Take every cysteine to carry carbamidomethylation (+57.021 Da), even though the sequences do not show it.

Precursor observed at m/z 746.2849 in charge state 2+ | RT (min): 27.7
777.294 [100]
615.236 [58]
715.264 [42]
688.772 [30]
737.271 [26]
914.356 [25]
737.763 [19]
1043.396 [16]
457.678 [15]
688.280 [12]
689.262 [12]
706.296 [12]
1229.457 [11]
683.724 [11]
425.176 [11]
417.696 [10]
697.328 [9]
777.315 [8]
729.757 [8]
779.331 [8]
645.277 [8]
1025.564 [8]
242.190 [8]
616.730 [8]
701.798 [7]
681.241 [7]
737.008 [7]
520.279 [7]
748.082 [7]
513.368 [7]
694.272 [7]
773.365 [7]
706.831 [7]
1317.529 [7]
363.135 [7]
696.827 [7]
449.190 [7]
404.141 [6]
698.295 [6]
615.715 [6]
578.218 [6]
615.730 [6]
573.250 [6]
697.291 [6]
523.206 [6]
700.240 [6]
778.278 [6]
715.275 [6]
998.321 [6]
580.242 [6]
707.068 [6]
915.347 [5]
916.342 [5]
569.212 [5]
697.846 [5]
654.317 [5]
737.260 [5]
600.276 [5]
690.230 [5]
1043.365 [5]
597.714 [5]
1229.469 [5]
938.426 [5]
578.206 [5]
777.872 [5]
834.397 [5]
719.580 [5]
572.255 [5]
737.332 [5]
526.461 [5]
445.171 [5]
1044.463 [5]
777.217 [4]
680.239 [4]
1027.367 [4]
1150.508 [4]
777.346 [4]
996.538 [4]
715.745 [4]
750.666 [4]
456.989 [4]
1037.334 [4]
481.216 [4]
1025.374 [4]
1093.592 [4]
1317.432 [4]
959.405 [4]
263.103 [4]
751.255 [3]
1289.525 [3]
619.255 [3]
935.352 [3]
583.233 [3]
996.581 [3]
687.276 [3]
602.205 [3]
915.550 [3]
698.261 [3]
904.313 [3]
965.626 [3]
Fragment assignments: y4 = 680.239, y5 = 777.294, y6 = 914.356, y6++ = 457.678, y7 = 1043.396, y9 = 1229.457, y9++ = 615.236, y10++ = 688.772, b2 = 263.103, b5 = 578.206, b6 = 715.264, b8 = 959.405, b10 = 1317.432, y7-H2O = 1025.374, a6 = 687.276, parent-H3PO4++ = 697.291, parent-H2O++ = 737.271, parent-NH3++ = 737.763
Hits:
#1 DFGEEHPFY[Phospho]DR, 99%
Modifications: phosphorylation on Y9
Intensity explained: 44%
Bond coverage: 8 of 10
Protein: U3 small nucleolar RNA-associated protein 25 homolog (UTP25, Q68CQ4)
Residues: 26-36
Taxon: Homo sapiens
Residues the ladder does not order: G3-E4, Y9-D10

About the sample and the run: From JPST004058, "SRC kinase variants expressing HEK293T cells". Organism(s): Homo sapiens. Experimental condition: strain: HEK293T; material: cell lysate; extract: TiO2 phosphopeptide enrichment. Digestion enzyme: trypsin.